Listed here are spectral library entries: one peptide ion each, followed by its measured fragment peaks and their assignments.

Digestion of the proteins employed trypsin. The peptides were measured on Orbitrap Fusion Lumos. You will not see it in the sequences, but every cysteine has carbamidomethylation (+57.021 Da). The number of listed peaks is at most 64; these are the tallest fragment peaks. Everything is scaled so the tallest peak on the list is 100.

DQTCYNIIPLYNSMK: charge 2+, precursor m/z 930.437
119.081 : 3
129.102 : 3 (y1-H2O)
133.043 : 3 (immonium C(cam))
133.061 : 10
136.075 : 6 (immonium Y)
147.113 : 4 (y1)
183.149 : 5 (int(IP-CO))
202.082 : 2 (int(NS))
211.144 : 8 (int(IP))
226.082 : 2 (b2-H2O)
227.067 : 5 (b2-NH3)
228.134 : 3 (int(NI))
244.093 : 21 (b2)
253.191 : 3
262.085 : 9 (int(TC))
278.113 : 9 (int(YN))
278.153 : 3 (y2)
296.106 : 4 (int(CY-CO))
310.103 : 3
324.101 : 3 (int(CY))
327.129 : 10 (b3-H2O)
334.138 : 2
344.155 : 3
345.139 : 8 (b3)
355.107 : 2
365.143 : 2 (int(YNS))
365.187 : 7 (y3)
374.208 : 7 (int(PLY))
391.197 : 6 (int(YNI))
396.149 : 6
411.207 : 3
438.142 : 10 (int(CYN))
462.200 : 4 (y4-NH3)
467.324 : 2
470.134 : 2
479.228 : 15 (y4)
487.165 : 3 (b4-H2O)
488.249 : 7 (int(PLYN))
523.235 : 2
539.196 : 4
551.227 : 5 (int(CYNI))
556.344 : 7
557.273 : 4
565.278 : 2
575.280 : 7 (int(PLYNS))
577.227 : 2
630.322 : 4
642.290 : 20 (y5)
652.278 : 4
688.305 : 4
706.324 : 4 (int(PLYNSM))
747.234 : 3
755.375 : 5 (y6)
765.250 : 2 (b6-NH3)
834.418 : 3 (y7-H2O)
835.403 : 9 (y7-NH3)
852.426 : 100 (y7)
860.315 : 2
895.352 : 3 (b7)
948.488 : 4 (y8-NH3)
965.510 : 30 (y8)
1078.591 : 4 (y9)
1192.633 : 9 (y10)
1355.701 : 5 (y11)
Est. probability: 0.99

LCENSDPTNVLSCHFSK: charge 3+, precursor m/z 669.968
102.054 : 4 (immonium E)
110.071 : 6 (immonium H)
129.102 : 6 (y1-H2O)
131.117 : 35
133.043 : 8 (immonium C(cam))
147.112 : 7 (y1)
157.133 : 9
171.112 : 7 (int(PT-CO))
181.097 : 6 (int(PT-H2O))
183.112 : 6
186.123 : 6
199.071 : 4
199.107 : 6 (int(PT))
202.082 : 6 (int(NS))
226.081 : 8 (int(EN-H2O))
234.144 : 10 (y2)
244.093 : 5 (int(EN))
244.165 : 5
246.126 : 15 (a2)
249.098 : 5
257.094 : 12
262.085 : 6 (int(CE-CO))
274.121 : 33 (b2)
285.132 : 5 (int(HF))
290.079 : 17 (int(CE))
295.139 : 8 (int(PTN-H2O))
306.159 : 8
310.175 : 5
313.112 : 5
313.151 : 15 (int(PTN))
317.109 : 5 (int(NSD))
342.181 : 7
381.212 : 12 (y3)
385.129 : 10 (int(SCH))
403.164 : 7 (b3)
404.122 : 7 (int(CEN))
412.218 : 9 (int(PTNV))
428.140 : 5
440.213 : 4
446.151 : 4 (int(ENSD))
498.210 : 5 (int(LSCH))
518.273 : 17 (y4)
532.197 : 11 (int(SCHF))
588.169 : 6
589.160 : 6
606.180 : 12
636.314 : 6 (y11-H2O(2+))
636.806 : 7 (y11-NH3(2+))
678.305 : 18 (y5)
702.246 : 5
719.265 : 26 (b6)
732.318 : 5
765.333 : 78 (y6)
859.381 : 4 (y15-NH3(2+))
860.416 : 9
878.417 : 100 (y7)
959.494 : 9
977.483 : 29 (y8)
1031.399 : 6 (b9)
1091.521 : 26 (y9)
1192.574 : 8 (y10)
1193.591 : 5
1272.615 : 15
1289.627 : 64 (y11)
Est. probability: 0.99

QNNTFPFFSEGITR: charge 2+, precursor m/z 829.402
101.071 : 2 (a1)
120.081 : 2 (immonium F)
175.119 : 4 (y1)
181.060 : 2
195.076 : 3
197.103 : 2
198.087 : 4 (int(NT-H2O))
212.103 : 11
216.098 : 2 (int(NT))
217.133 : 2 (int(FP-CO))
225.098 : 4 (b2-H2O)
226.082 : 5 (b2-NH3)
243.108 : 5 (b2)
245.129 : 3 (int(FP))
292.091 : 3
309.118 : 4
312.129 : 2
323.097 : 2
325.186 : 2
326.145 : 4
333.177 : 2
339.140 : 3 (b3-H2O)
340.124 : 5 (b3-NH3)
357.149 : 2 (b3)
379.123 : 3
395.166 : 2
396.155 : 2
397.144 : 3
406.133 : 4
413.176 : 2
422.175 : 3
423.161 : 14
424.149 : 4
440.185 : 4 (b4-H2O)
441.172 : 9 (b4-NH3)
446.271 : 9 (y4)
458.198 : 3 (b4)
503.282 : 4
515.233 : 2
525.208 : 2
526.194 : 2
542.234 : 3
543.224 : 4
559.255 : 2
575.318 : 2 (y5)
587.249 : 2
614.314 : 2
662.346 : 8 (y6)
718.370 : 3
809.415 : 9 (y7)
819.424 : 3
930.454 : 2
947.476 : 3
956.482 : 8 (y8)
1035.516 : 5 (y9-H2O)
1046.539 : 2
1053.534 : 100 (y9)
1147.580 : 4
1200.602 : 18 (y10)
1218.635 : 3
1301.649 : 8 (y11)
1415.691 : 7 (y12)
1622.761 : 3
1639.792 : 8
Est. probability: 0.99